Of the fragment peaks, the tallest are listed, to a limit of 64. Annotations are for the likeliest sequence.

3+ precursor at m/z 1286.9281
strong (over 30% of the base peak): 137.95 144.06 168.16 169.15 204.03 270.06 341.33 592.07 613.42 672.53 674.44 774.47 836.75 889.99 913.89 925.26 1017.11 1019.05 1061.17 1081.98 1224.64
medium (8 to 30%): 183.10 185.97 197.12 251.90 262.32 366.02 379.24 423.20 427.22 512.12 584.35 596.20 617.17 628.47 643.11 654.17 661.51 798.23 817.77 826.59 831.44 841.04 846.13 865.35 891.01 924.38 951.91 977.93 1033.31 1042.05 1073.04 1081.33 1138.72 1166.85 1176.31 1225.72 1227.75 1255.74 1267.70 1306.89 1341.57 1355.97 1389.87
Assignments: no assignments
Likeliest peptide: not identified

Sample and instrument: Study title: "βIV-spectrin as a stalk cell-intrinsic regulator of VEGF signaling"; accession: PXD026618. Sample source (organism): Mus musculus. Instrument | Orbitrap Fusion Lumos. The fragment scans are low resolution (about ±0.5 m/z).